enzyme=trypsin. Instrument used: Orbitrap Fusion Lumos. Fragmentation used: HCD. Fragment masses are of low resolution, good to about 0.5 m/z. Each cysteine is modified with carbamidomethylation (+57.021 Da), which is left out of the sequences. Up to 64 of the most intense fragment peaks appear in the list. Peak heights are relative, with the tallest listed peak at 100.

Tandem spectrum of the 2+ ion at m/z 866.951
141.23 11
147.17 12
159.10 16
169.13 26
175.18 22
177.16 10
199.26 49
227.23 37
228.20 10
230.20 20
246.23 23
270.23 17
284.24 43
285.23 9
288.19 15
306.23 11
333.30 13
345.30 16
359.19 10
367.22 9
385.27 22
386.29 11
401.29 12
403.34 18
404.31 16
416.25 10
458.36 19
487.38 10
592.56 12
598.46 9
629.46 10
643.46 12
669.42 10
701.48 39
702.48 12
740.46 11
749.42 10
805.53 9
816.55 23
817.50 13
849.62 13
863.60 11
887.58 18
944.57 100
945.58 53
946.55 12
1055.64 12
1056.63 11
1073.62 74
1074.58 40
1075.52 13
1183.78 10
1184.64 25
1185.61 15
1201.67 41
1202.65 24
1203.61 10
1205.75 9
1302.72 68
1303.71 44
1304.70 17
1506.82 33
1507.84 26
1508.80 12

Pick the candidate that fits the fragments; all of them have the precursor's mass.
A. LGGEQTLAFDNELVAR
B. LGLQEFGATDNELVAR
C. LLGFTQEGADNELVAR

C. Ion types: b and y; matched: 7 for A, 7 for B and 14 for C.

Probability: 99%
Marked peaks:
m/z 175.18: y1
m/z 246.23: y2
m/z 345.30: y3
m/z 458.36: y4
m/z 701.48: y6
m/z 816.55: y7
m/z 887.58: y8
m/z 944.57: y9
m/z 1073.62: y10
m/z 1201.67: y11
m/z 1302.72: y12
m/z 1506.82: y14
m/z 227.23: b2
m/z 284.24: b3
m/z 1055.64: y10-H2O
m/z 1184.64: y11-NH3
m/z 592.56: y11-H2O(2+)
m/z 643.46: b6-NH3
m/z 199.26: a2
m/z 403.34: a4
m/z 702.48: y6 M+1
m/z 817.50: y7 M+1
m/z 945.58: y9 M+1
m/z 1074.58: y10 M+1
m/z 1185.61: y11-NH3 M+1
m/z 1202.65: y11 M+1
m/z 1303.71: y12 M+1
m/z 1507.84: y14 M+1